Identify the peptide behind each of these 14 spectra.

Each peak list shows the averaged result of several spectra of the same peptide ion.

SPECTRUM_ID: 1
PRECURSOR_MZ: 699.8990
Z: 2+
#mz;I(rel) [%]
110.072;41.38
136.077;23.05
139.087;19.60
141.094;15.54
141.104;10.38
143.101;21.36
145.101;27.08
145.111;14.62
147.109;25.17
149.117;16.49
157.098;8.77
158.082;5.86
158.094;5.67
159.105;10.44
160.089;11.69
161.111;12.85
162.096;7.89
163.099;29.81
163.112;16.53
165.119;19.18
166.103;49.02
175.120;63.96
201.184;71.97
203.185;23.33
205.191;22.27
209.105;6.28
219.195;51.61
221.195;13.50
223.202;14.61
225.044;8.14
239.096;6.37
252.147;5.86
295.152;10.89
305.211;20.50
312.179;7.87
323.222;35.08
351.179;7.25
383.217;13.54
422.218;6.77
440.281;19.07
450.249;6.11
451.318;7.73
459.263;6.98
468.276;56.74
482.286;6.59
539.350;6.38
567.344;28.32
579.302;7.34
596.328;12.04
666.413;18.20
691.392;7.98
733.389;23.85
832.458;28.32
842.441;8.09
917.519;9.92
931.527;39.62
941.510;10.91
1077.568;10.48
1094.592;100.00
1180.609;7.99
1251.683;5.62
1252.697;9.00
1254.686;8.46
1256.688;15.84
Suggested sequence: [iTRAQ8plex]-YVVHNVAHR, 0.99
Modifications: an iTRAQ 8-plex tag on the N-terminus; Cleavages seen: 8 of 8; Species: Escherichia coli
Marked peaks: 175.12 is y1, 468.28 is b1, 110.07 is imm. H, 931.53 is y8, 567.34 is b2, 832.46 is y7, 733.39 is y6, 136.08 is imm. Y, 305.21 is intact tag, 440.28 is a1, 666.41 is b3, 383.22 is y3, 596.33 is y5, 295.15 is y2-NH3, 917.52 is b5, 691.39 is p-NH3++, 312.18 is y2, 579.30 is y5-NH3, 351.18 is internal VHN, 459.26 is b5++, 422.22 is internal HNVA, 482.29 is y4, 539.35 is a2, 450.25 is internal VVHN, 158.09 is y1-NH3

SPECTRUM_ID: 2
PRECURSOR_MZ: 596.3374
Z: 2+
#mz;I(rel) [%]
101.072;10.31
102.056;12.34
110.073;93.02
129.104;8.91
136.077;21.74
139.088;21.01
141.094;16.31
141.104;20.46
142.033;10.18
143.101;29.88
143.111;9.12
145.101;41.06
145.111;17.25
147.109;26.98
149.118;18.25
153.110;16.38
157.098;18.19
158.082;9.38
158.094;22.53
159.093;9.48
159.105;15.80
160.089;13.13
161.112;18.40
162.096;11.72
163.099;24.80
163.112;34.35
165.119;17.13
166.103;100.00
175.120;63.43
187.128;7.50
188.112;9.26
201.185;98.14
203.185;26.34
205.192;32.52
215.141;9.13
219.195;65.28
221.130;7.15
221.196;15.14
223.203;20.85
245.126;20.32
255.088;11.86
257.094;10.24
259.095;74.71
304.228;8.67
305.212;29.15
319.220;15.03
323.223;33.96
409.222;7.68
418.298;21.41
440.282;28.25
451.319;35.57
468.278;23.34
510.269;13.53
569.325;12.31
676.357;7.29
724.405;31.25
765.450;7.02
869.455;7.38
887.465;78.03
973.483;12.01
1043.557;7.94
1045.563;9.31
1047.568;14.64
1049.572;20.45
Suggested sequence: [iTRAQ8plex]-YTITFSR, 0.99
Modifications: an iTRAQ 8-plex tag on the N-terminus; Cleavages seen: 5 of 6; Species: Escherichia coli
Marked peaks: 175.12 is y1, 724.41 is y6, 305.21 is intact tag, 440.28 is a1, 468.28 is b1, 158.09 is y1-NH3, 136.08 is imm. Y, 245.13 is y2-NH3, 510.27 is y4, 569.33 is b2, 409.22 is y3, 765.45 is b4-H2O

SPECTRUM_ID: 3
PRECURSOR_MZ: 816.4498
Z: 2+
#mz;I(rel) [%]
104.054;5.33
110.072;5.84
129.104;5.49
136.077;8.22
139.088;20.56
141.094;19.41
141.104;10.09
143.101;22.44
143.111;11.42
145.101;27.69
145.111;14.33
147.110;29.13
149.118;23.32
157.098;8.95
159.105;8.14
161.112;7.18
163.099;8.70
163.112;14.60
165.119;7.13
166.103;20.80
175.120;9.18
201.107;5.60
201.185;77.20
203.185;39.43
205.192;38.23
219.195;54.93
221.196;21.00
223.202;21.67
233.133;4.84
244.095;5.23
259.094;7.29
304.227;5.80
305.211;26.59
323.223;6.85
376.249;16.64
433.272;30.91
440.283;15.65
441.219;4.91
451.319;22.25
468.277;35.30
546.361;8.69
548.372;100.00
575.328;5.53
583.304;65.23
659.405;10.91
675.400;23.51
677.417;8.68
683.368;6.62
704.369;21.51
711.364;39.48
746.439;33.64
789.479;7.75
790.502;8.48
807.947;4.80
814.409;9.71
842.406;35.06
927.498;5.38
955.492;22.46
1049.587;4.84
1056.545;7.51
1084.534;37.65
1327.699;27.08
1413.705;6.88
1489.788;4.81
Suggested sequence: [iTRAQ8plex]-YDQMLEPK[iTRAQ8plex], 0.99
Modifications: an iTRAQ 8-plex tag on the N-terminus and an iTRAQ 8-plex tag on K8; Cleavages seen: 7 of 7; Species: Escherichia coli
Marked peaks: 548.37 is y2, 583.30 is b2, 711.36 is b3, 1084.53 is b6, 468.28 is b1, 842.41 is b4, 305.21 is intact tag, 955.49 is b5, 451.32 is y1, 440.28 is a1, 659.41 is y3-H2O, 814.41 is a4, 677.42 is y3, 790.50 is y4, 136.08 is imm. Y, 1056.55 is a6, 683.37 is a3, 927.50 is a5, 104.05 is imm. M, 807.95 is p-NH3++

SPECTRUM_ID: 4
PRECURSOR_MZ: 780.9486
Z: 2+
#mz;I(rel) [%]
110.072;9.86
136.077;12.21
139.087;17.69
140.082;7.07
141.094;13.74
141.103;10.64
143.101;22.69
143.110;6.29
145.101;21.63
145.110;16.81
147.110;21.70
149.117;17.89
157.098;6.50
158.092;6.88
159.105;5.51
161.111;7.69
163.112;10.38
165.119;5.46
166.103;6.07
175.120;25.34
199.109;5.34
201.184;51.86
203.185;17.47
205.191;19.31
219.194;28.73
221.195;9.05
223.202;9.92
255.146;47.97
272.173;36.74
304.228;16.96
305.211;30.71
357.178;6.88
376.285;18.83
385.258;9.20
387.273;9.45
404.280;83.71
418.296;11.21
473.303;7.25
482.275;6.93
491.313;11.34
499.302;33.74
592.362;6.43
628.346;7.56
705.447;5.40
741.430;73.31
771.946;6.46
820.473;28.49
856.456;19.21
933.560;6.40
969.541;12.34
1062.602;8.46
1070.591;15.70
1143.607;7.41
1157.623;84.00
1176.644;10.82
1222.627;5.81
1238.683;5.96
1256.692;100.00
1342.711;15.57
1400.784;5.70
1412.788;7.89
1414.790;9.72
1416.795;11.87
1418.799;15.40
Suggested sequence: [iTRAQ8plex]-VSTLDLENLPR, 0.99
Modifications: an iTRAQ 8-plex tag on the N-terminus; Cleavages seen: 10 of 10; Species: Escherichia coli
Marked peaks: 1157.62 is y10, 404.28 is b1, 741.43 is y6, 255.15 is y2-NH3, 272.17 is y2, 499.30 is y4, 305.21 is intact tag, 820.47 is b5, 175.12 is y1, 856.46 is y7, 376.29 is a1, 1070.59 is y9, 969.54 is y8, 491.31 is b2, 1176.64 is b8, 385.26 is y3, 1062.60 is b7, 628.35 is y5, 473.30 is b2-H2O, 482.28 is y4-NH3, 158.09 is y1-NH3, 357.18 is internal LEN, 771.95 is p-H2O++, 592.36 is b3, 933.56 is b6, 705.45 is b4

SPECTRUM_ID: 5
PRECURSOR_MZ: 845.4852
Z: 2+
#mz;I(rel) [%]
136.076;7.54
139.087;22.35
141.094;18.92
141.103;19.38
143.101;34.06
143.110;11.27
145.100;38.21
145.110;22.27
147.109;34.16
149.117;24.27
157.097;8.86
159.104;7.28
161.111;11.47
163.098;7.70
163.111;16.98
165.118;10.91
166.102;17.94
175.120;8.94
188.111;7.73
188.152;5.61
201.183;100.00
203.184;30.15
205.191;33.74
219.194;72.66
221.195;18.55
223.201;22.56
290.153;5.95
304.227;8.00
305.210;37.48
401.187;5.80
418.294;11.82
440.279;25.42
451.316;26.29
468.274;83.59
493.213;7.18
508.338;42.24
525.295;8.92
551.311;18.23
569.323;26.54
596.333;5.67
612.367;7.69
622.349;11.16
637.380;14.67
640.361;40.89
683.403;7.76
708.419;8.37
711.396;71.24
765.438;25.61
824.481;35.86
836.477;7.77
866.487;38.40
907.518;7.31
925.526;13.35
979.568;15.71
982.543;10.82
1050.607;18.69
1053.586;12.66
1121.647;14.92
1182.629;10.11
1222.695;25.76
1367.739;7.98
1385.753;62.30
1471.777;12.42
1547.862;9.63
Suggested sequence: [iTRAQ8plex]-YTAAITGAEGK[iTRAQ8plex], 0.99
Modifications: an iTRAQ 8-plex tag on the N-terminus and an iTRAQ 8-plex tag on K11; Cleavages seen: 10 of 10; Species: Escherichia coli
Marked peaks: 468.27 is b1, 711.40 is b4, 508.34 is y2, 640.36 is b3, 866.49 is y6, 305.21 is intact tag, 824.48 is b5, 569.32 is b2, 451.32 is y1, 1222.70 is y10, 765.44 is y5, 440.28 is a1, 1050.61 is y8, 551.31 is b2-H2O, 979.57 is y7, 1121.65 is y9, 637.38 is y3, 925.53 is b6, 1053.59 is b8, 622.35 is b3-H2O, 982.54 is b7, 1182.63 is b9, 708.42 is y4, 836.48 is p-H2O++, 683.40 is a4, 612.37 is a3, 136.08 is imm. Y, 907.52 is b6-H2O

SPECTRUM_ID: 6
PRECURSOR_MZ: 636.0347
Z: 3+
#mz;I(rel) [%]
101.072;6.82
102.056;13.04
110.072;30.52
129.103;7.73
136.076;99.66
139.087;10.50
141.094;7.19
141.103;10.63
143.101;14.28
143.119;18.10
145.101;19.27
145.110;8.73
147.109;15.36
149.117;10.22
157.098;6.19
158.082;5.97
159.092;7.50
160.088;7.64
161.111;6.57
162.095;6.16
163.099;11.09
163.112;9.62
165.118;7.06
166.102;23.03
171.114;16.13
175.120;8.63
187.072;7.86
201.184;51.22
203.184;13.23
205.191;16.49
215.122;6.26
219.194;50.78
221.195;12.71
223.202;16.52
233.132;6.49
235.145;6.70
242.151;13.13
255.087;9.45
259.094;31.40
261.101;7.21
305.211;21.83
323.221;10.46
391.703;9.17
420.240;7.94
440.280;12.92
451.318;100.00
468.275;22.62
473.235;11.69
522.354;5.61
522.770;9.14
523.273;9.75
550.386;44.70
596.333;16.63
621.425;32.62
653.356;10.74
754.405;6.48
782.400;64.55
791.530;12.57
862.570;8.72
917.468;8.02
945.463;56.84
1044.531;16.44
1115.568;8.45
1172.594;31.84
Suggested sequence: [iTRAQ8plex]-YQGEYVAGLAVK[iTRAQ8plex], 0.99
Modifications: an iTRAQ 8-plex tag on the N-terminus and an iTRAQ 8-plex tag on K12; Cleavages seen: 11 of 11; Species: Escherichia coli
Marked peaks: 451.32 is y1, 136.08 is imm. Y, 782.40 is b4, 945.46 is b5, 550.39 is y2, 621.43 is y3, 1172.59 is b8, 468.28 is b1, 305.21 is intact tag, 143.12 is internal VA-CO, 596.33 is b2, 1044.53 is b6, 171.11 is internal VA, 242.15 is internal AGL, 102.06 is imm. E, 440.28 is a1, 791.53 is y5, 653.36 is b3, 862.57 is y6, 1115.57 is b7, 917.47 is a5, 187.07 is internal GE, 101.07 is imm. Q, 754.41 is a4

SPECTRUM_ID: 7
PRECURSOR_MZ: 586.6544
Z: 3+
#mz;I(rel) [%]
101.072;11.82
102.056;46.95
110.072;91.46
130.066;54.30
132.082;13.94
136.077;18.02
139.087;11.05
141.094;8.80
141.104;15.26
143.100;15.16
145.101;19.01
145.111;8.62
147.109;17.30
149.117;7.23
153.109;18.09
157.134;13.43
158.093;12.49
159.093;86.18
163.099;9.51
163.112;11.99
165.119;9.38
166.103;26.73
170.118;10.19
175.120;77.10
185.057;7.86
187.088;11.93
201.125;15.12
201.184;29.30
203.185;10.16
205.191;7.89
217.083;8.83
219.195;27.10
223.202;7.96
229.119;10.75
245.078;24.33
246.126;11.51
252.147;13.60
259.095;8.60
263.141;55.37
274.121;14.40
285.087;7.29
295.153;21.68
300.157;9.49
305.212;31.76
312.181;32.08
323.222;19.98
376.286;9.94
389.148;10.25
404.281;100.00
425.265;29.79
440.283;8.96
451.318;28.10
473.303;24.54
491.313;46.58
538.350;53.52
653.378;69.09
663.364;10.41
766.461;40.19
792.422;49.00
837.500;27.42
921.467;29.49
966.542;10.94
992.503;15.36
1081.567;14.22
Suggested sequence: [iTRAQ8plex]-VSWDEALDLIHR, 0.99
Modifications: an iTRAQ 8-plex tag on the N-terminus; Cleavages seen: 11 of 11
Marked peaks: 404.28 is b1, 110.07 is imm. H, 159.09 is imm. W, 175.12 is y1, 653.38 is y5, 538.35 is y4, 792.42 is b4, 102.06 is imm. E, 491.31 is b2, 766.46 is y6, 312.18 is y2, 305.21 is intact tag, 425.27 is y3, 921.47 is b5, 837.50 is y7, 473.30 is b2-H2O, 245.08 is internal DE, 295.15 is y2-NH3, 992.50 is b6, 201.13 is internal LD-CO, 274.12 is internal SW, 1081.57 is y9, 158.09 is y1-NH3, 246.13 is internal SW-CO, 966.54 is y8, 229.12 is internal LD, 389.15 is internal SWD, 376.29 is a1, 300.16 is internal ALD, 217.08 is internal DE-CO

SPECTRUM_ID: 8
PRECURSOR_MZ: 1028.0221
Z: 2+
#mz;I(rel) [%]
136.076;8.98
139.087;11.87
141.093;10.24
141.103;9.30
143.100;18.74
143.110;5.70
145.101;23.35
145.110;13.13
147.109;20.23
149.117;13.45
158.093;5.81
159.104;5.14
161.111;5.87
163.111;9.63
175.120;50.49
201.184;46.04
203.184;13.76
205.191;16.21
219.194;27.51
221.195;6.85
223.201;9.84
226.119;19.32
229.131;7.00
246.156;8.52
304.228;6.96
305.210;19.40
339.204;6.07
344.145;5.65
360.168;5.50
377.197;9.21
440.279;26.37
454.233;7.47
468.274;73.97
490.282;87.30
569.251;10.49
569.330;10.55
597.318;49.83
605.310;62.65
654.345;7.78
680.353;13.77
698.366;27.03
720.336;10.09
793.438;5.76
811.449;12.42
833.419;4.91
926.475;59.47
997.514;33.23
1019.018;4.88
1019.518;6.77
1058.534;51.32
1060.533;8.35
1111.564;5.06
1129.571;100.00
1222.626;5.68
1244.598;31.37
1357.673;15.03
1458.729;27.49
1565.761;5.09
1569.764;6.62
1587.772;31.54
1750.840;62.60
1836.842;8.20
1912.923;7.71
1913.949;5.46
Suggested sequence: [iTRAQ8plex]-YETIDAPQIDDLMAR, 0.99
Modifications: an iTRAQ 8-plex tag on the N-terminus; Cleavages seen: 13 of 14; Species: Escherichia coli
Marked peaks: 1129.57 is y10, 490.28 is y4, 468.27 is b1, 605.31 is y5, 926.48 is b5, 1058.53 is y9, 175.12 is y1, 597.32 is b2, 997.51 is b6, 1587.77 is y14, 1244.60 is y11, 1458.73 is y13, 698.37 is b3, 440.28 is a1, 305.21 is intact tag, 226.12 is internal PQ, 1357.67 is y12, 680.35 is b3-H2O, 811.45 is b4, 569.33 is a2, 569.25 is internal PQIDD, 720.34 is y6, 377.20 is y3, 136.08 is imm. Y, 246.16 is y2, 454.23 is internal PQID, 229.13 is y2-NH3, 1019.52 is p-NH3++, 1569.76 is y14-H2O, 339.20 is internal PQI, 158.09 is y1-NH3, 793.44 is b4-H2O, 1222.63 is b8, 344.15 is internal IDD, 360.17 is y3-NH3, 1565.76 is b11, 1111.56 is y10-H2O, 833.42 is y7, 1019.02 is p-H2O++

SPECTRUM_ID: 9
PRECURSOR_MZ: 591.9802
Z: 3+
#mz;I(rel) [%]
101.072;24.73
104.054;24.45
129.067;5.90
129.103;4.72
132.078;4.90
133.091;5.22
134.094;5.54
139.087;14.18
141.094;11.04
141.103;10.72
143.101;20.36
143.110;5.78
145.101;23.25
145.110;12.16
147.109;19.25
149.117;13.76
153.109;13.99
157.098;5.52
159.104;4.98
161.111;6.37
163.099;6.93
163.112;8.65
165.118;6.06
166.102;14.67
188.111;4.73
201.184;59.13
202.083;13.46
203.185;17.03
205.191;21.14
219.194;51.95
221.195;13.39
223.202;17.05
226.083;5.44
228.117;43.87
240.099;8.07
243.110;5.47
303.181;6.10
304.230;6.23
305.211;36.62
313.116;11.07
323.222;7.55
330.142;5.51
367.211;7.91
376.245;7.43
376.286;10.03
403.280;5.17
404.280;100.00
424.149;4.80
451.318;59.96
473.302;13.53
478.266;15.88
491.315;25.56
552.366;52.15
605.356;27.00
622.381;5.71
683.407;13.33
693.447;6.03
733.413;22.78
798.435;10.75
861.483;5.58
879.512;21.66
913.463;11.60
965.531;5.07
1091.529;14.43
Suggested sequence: [iTRAQ8plex]-VSNQQDDMTK[iTRAQ8plex], 0.99
Modifications: an iTRAQ 8-plex tag on the N-terminus and an iTRAQ 8-plex tag on K10; Cleavages seen: 9 of 9; Species: Escherichia coli
Marked peaks: 404.28 is b1, 451.32 is y1, 552.37 is y2, 305.21 is intact tag, 605.36 is b3, 491.32 is b2, 101.07 is imm. Q, 104.05 is imm. M, 733.41 is b4, 1091.53 is b7, 473.30 is b2-H2O, 683.41 is y3, 913.46 is y5, 798.44 is y4, 376.29 is a1, 861.48 is b5, 330.14 is internal SNQ

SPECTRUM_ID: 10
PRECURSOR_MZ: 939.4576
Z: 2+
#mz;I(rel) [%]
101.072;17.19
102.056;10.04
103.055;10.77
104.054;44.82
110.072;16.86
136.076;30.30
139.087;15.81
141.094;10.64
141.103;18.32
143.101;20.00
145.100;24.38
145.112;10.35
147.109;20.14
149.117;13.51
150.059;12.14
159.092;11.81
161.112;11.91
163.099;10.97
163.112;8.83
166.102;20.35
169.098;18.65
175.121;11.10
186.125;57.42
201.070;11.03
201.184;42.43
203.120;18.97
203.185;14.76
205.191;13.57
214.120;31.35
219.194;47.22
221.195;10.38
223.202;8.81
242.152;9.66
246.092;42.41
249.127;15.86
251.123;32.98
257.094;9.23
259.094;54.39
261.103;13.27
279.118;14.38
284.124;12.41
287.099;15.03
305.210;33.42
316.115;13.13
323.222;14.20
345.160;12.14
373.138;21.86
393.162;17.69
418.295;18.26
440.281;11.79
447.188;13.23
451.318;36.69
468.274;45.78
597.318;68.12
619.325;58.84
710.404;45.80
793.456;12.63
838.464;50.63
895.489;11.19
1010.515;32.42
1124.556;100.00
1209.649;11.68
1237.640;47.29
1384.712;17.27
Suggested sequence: [iTRAQ8plex]-YELQGDNIFMNVM, 0.99
Modifications: an iTRAQ 8-plex tag on the N-terminus; Cleavages seen: 11 of 12; Species: Escherichia coli
Marked peaks: 1124.56 is b7, 597.32 is b2, 838.46 is b4, 1237.64 is b8, 710.40 is b3, 468.27 is b1, 104.05 is imm. M, 305.21 is intact tag, 1010.52 is b6, 136.08 is imm. Y, 393.16 is internal FMN, 1384.71 is b9, 101.07 is imm. Q, 249.13 is y2, 287.10 is internal GDN, 150.06 is y1, 345.16 is y3-H2O, 440.28 is a1, 1209.65 is a8, 895.49 is b5, 102.06 is imm. E

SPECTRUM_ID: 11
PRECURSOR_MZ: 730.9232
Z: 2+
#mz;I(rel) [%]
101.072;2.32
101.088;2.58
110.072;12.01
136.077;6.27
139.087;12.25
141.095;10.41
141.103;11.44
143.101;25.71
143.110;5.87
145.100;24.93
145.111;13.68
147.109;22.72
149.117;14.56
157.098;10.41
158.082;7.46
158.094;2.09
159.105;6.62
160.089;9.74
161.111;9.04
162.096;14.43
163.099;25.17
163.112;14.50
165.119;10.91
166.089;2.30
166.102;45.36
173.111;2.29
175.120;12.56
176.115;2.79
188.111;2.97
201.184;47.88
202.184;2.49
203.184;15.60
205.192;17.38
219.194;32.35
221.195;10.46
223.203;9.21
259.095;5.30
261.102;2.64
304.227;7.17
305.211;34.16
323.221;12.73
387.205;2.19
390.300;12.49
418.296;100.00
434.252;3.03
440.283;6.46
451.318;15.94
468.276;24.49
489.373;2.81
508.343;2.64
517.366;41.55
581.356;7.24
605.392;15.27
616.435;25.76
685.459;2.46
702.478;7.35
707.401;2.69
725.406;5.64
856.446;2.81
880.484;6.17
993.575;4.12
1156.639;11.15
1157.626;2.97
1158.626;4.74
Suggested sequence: [iTRAQ8plex]-YIGSMPGK[iTRAQ8plex], 0.90
Modifications: an iTRAQ 8-plex tag on the N-terminus and an iTRAQ 8-plex tag on K8; Cleavages seen: 6 of 7; Species: Escherichia coli
Marked peaks: 305.21 is intact tag, 468.28 is b1, 451.32 is y1, 605.39 is y3, 581.36 is b2, 440.28 is a1, 136.08 is imm. Y, 880.48 is y6, 725.41 is b4, 993.58 is y7, 856.45 is b5, 707.40 is b4-H2O, 508.34 is y2

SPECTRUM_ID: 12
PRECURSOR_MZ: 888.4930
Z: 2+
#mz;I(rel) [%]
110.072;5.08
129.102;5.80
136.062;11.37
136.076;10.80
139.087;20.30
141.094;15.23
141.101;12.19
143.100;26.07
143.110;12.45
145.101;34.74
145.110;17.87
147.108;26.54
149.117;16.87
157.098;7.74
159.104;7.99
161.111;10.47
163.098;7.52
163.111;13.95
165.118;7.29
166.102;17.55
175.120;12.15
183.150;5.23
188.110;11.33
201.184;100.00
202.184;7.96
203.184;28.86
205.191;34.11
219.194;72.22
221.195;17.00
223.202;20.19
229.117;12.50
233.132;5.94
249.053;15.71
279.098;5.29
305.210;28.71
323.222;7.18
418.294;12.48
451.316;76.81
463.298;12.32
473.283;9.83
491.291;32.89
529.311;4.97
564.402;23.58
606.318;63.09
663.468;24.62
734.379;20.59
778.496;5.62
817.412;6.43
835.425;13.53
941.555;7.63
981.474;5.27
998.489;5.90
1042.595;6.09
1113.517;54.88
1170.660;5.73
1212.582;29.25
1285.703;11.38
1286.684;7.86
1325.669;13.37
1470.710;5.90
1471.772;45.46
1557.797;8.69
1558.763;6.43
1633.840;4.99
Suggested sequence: [iTRAQ8plex]-WDQTYDVIK[iTRAQ8plex], 0.99
Modifications: an iTRAQ 8-plex tag on the N-terminus and an iTRAQ 8-plex tag on K9; Cleavages seen: 8 of 8; Species: Escherichia coli
Marked peaks: 451.32 is y1, 606.32 is b2, 1113.52 is b6, 491.29 is b1, 1212.58 is b7, 305.21 is intact tag, 663.47 is y3, 564.40 is y2, 734.38 is b3, 835.43 is b4, 1325.67 is b8, 463.30 is a1, 1285.70 is y8, 136.08 is imm. Y, 941.56 is y5, 817.41 is b4-H2O, 1042.60 is y6, 998.49 is b5, 1170.66 is y7, 778.50 is y4, 981.47 is b5-NH3

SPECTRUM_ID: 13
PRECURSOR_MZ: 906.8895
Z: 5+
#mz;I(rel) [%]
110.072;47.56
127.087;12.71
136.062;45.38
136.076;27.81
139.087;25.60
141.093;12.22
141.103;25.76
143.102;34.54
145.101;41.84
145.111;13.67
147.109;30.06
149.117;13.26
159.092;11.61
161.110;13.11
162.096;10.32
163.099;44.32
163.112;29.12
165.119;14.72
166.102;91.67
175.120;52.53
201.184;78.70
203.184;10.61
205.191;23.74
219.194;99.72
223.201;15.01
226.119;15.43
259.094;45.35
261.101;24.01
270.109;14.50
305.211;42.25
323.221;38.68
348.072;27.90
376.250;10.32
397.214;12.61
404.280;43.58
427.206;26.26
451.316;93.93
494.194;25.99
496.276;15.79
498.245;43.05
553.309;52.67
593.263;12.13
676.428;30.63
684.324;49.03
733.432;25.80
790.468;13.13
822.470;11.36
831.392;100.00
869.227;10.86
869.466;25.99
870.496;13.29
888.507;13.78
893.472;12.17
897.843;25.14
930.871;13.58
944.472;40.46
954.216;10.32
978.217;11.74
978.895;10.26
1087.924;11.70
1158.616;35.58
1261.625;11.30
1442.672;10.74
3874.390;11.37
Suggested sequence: [iTRAQ8plex]-VTVEHPDK[iTRAQ8plex]LEEK[iTRAQ8plex]FPQVAATGDGPDIIFWAHDR, 0.90
Modifications: an iTRAQ 8-plex tag on the N-terminus, an iTRAQ 8-plex tag on K8 and an iTRAQ 8-plex tag on K12; Cleavages seen: 13 of 31; Species: Escherichia coli
Marked peaks: 831.39 is y6, 175.12 is y1, 684.32 is y5, 110.07 is imm. H, 404.28 is b1, 498.25 is y4, 305.21 is intact tag, 944.47 is y7, 1158.62 is b24+++, 427.21 is y3, 733.43 is b4, 270.11 is internal DGP, 870.50 is b5, 790.47 is internal DK[iTRAQ8plex]LE, 1087.92 is b22+++, 159.09 is imm. W, 822.47 is b13+++, 954.22 is b17+++

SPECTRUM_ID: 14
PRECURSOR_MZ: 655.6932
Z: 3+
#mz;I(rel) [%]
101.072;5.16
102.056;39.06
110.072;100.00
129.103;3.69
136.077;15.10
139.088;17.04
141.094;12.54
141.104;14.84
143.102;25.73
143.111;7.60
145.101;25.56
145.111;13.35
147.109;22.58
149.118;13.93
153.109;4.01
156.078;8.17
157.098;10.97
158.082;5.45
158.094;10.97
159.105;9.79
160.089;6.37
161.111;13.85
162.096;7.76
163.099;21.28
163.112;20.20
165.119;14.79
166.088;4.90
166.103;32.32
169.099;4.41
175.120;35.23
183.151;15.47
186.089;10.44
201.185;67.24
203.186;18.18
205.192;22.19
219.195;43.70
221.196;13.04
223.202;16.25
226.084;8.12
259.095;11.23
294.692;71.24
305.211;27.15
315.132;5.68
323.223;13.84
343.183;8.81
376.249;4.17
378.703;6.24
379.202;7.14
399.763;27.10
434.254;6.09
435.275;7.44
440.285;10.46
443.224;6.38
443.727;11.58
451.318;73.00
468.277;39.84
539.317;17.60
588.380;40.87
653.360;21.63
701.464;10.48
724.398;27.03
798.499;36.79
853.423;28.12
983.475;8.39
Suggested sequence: [iTRAQ8plex]-YAGGAEENAPLHK[iTRAQ8plex], 0.99
Modifications: an iTRAQ 8-plex tag on the N-terminus and an iTRAQ 8-plex tag on K13; Cleavages seen: 10 of 12; Species: Escherichia coli
Marked peaks: 110.07 is imm. H, 451.32 is y1, 294.69 is y2++, 588.38 is y2, 468.28 is b1, 102.06 is imm. E, 798.50 is y4, 853.42 is b6, 305.21 is intact tag, 399.76 is y4++, 724.40 is b5, 653.36 is b4, 539.32 is b2, 136.08 is imm. Y, 141.10 is internal AP-CO, 259.10 is internal EE, 158.09 is internal NA-CO, 701.46 is y3, 440.29 is a1, 186.09 is internal NA, 435.28 is y5++, 315.13 is internal ENA, 169.10 is internal AP

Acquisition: The sample originates from Escherichia coli. Note that fragmentation was by HCD.